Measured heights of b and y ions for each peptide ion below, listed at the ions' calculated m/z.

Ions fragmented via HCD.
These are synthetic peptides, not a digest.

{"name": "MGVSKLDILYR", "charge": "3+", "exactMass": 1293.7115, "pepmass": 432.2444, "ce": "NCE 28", "moz": [175.119,189.069,288.138,338.182,451.266,460.782,504.298,553.832,564.350,582.343,679.377,731.376,792.461,844.460,920.556,1007.588], "int": [50,80,10,90,150,100,290,100,150,999,260,30,320,10,40,90], "label": ["y1","b2","b3","y2","y3","y7^2","y8^2","y9^2","y4","y10^2","y5","b7","y6","b8","y7","y8"]}

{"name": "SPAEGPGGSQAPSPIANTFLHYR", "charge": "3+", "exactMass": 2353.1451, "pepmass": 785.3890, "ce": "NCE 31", "moz": [175.119,185.092,256.129,338.182,385.172,418.724,442.193,475.241,475.746,511.264,567.806,588.325,596.267,616.333,653.289,659.849,708.375,735.394,743.894,836.441,868.380,908.460,939.417,950.484,956.987,985.498,1021.521,1050.019,1085.537,1123.501,1134.605,1231.658,1318.690,1415.743,1486.780], "int": [260,609,480,290,340,70,150,390,80,180,70,300,50,789,150,90,390,430,150,330,380,50,659,749,250,280,999,50,100,290,250,689,230,639,130], "label": ["y1","b2","b3","y2","b4","y6^2","b5","y3","y7^2","y8^2","y9^2","y4","b7","y10^2","b8","y11^2","y12^2","y5","y13^2","y6","b10","y17^2","b11","y7","y18^2","y19^2","y8","y20^2","y21^2","b13","y9","y10","y11","y12","y13"]}

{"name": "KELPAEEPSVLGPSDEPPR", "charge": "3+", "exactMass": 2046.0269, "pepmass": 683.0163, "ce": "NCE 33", "moz": [175.119,258.145,272.172,369.224,371.229,399.193,427.704,484.246,498.267,539.319,540.782,613.294,625.835,668.361,700.326,797.379,854.400,967.484,981.489,1066.553,1080.557,1153.585,1193.641,1250.663], "int": [60,20,30,599,150,569,110,40,360,40,30,170,30,120,280,919,999,330,200,30,360,30,70,80], "label": ["y1","b2","y2","y3","b3","y7^2","y8^2","y9^2","y4","b5","b10^2","y5","b12^2","b6","y6","y7","y8","y9","b9","y10","b10","y11","b11","b12"]}

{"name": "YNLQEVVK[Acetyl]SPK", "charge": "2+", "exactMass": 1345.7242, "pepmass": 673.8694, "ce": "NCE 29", "moz": [147.113,244.166,278.114,331.198,391.198,478.774,501.303,519.256,535.316,600.372,648.299,699.440,747.367,828.483,846.436,956.541,1069.625,1183.668], "int": [60,160,999,340,230,40,250,50,90,350,40,340,40,769,10,589,470,70], "label": ["y1","y2","b2","y3","b3","y8^2","y4","b4","y9^2","y5","b5","y6","b6","y7","b7","y8","y9","y10"]}

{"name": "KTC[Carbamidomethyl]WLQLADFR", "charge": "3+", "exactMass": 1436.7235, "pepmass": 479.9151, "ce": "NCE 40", "moz": [175.119,230.150,288.634,322.187,390.181,437.214,508.251,576.260,621.336,689.344,749.394,817.403], "int": [170,10,20,999,30,110,180,110,190,50,50,20], "label": ["y1","b2","b4^2","y2","b3","y3","y4","b4","y5","b5","y6","b6"]}

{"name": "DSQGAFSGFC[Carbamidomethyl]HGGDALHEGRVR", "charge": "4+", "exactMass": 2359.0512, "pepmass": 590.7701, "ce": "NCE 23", "moz": [175.119,203.066,331.125,388.146,459.183,469.270,526.783,556.599,583.805,585.609,606.252,634.632,652.334,658.311,677.318,720.005,732.350,834.395,877.911], "int": [10,70,30,40,50,20,70,100,10,230,10,450,20,180,999,80,20,20,20], "label": ["y1","b2","b3","b4","b5","y8^2","y9^2","y15^3","y11^2","y16^3","b6","y17^3","y12^2","y18^3","y19^3","y20^3","y13^2","y15^2","y16^2"]}

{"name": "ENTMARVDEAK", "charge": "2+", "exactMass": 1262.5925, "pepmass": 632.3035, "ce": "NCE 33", "moz": [147.113,218.150,244.093,345.140,347.193,462.219,510.761,567.782,788.426,917.415,919.467,1046.457,1117.494], "int": [999,699,166,133,133,166,100,133,233,533,300,666,466], "label": ["y1","y2","b2","b3","y3","y4","y9^2","y10^2","y7","b8","y8","b9","b10"]}

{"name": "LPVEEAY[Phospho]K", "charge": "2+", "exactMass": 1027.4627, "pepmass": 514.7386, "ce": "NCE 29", "moz": [147.113,211.144,310.213,390.142,409.670,439.255,458.197,461.180,590.222,719.265,818.333,915.386], "int": [40,100,30,30,10,20,999,60,60,240,320,210], "label": ["y1","b2","b3","y2","y6^2","b4","y7^2","y3","y4","y5","y6","y7"]}

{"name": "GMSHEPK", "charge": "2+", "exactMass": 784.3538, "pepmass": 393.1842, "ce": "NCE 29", "moz": [147.113,189.069,207.084,244.166,255.637,276.101,299.153,364.673,373.208,413.160,510.267,542.203,597.299,639.255,728.340], "int": [569,240,40,999,120,40,360,170,140,160,160,390,879,50,10], "label": ["y1","b2","b4^2","y2","y4^2","b3","y5^2","y6^2","y3","b4","y4","b5","y5","b6","y6"]}

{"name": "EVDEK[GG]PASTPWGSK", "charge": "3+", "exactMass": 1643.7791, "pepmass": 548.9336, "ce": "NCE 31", "moz": [147.113,229.118,234.145,287.653,291.166,338.177,442.211,465.738,473.188,477.246,574.298,586.807,651.328,675.346,708.841,715.326,762.378,833.415,883.416,930.468], "int": [50,80,30,280,160,50,10,340,10,150,999,150,20,190,40,30,490,270,10,619], "label": ["y1","b2","y2","y5^2","y3","y6^2","b7^2","y9^2","b4","y4","y5","y10^2","y11^2","y6","y12^2","b5","y7","y8","b7","y9"]}

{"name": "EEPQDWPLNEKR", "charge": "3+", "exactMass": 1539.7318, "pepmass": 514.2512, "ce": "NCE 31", "moz": [175.119,259.092,273.653,303.214,330.195,378.722,432.257,471.761,529.275,546.299,593.304,641.831,659.383,756.436,942.516,1057.542,1185.601], "int": [220,200,80,220,20,679,120,300,400,639,240,999,220,899,240,280,60], "label": ["y1","b2","y4^2","y2","y5^2","y6^2","y3","y7^2","y8^2","y4","y9^2","y10^2","y5","y6","y7","y8","y9"]}

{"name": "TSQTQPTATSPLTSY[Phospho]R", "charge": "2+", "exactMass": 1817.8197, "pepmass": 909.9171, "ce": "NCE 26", "moz": [317.146,418.193,505.181,546.252,606.228,637.295,643.305,701.324,751.848,815.389,816.365,903.397,916.437,1004.445,1075.482,1176.530,1273.582,1502.689], "int": [60,120,50,190,50,100,10,30,30,30,150,130,10,150,90,50,999,50], "label": ["b3","b4","y3","b5","y4","y11^2","b6","y12^2","y13^2","b8","y6","y7","b9","y8","y9","y10","y11","y13"]}

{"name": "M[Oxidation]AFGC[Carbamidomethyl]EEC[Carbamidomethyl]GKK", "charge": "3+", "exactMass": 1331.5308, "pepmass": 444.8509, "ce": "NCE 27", "moz": [147.113,219.080,246.634,275.208,311.155,332.229,366.148,375.676,423.170,455.691,484.202,492.260,557.736,583.200,593.255,621.302,712.243,750.345,910.376,967.397], "int": [140,150,100,30,60,140,90,50,40,220,999,380,719,30,270,180,20,130,40,90], "label": ["y1","b2","y4^2","y2","y5^2","y3","b3","y6^2","b4","y7^2","y8^2","y4","y9^2","b5","y10^2","y5","b6","y6","y7","y8"]}